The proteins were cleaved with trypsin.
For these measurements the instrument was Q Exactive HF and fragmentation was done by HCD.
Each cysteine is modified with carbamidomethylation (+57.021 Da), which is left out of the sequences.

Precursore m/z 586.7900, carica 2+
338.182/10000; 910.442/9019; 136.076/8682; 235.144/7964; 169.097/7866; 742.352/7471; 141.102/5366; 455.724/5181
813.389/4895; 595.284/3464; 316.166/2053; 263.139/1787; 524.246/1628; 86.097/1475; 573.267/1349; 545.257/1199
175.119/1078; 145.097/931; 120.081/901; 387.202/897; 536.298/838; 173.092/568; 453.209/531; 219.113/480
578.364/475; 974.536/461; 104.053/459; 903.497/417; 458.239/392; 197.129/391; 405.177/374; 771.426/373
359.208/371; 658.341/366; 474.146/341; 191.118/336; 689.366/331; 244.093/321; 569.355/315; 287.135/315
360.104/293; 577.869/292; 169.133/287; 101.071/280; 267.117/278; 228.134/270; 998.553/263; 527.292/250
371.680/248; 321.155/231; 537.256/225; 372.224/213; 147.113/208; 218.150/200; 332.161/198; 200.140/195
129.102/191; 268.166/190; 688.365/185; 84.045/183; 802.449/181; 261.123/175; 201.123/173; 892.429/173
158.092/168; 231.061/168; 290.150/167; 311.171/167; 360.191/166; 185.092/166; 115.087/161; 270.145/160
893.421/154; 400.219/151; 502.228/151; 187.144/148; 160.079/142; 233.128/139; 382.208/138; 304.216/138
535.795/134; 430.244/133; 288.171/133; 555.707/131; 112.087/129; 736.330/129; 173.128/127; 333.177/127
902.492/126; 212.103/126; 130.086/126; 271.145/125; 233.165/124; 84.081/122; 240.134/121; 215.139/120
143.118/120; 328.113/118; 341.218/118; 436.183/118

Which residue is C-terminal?
R, that is, arginine.

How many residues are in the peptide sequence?
The peptide has 10 residues.

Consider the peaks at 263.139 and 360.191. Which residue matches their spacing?
A residue mass of 97.053, that of proline (P), matches the observed gap of 97.052.

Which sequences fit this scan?
VYPAFAADYR (confidence 99%)

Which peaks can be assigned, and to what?
y1 at 175.119; y2 at 338.182; y3 at 453.209; y4 at 524.246; y5 at 595.284; y6 at 742.352; y6²⁺ at 371.680; y7 at 813.389; y8 at 910.442; y8²⁺ at 455.724; y9²⁺ at 537.256; b2 at 263.139; b3 at 360.191; y1-NH3 at 158.092; y2-NH3 at 321.155; y3-NH3 at 436.183; y8-H2O at 892.429; y8-NH3 at 893.421; a2 at 235.144; int(PA-CO) at 141.102; int(PA) at 169.097; int(AF-CO) at 191.118; int(AF) at 219.113; int(YP-CO) at 233.128; int(YP) at 261.123; int(AFA) at 290.150; int(PAF) at 316.166; int(YPA) at 332.161; int(PAFA) at 387.202; int(FAAD) at 405.177; int(PAFAA) at 458.239; int(PAFAAD) at 573.267; imm R-NH3 at 112.087; imm F at 120.081; imm Y at 136.076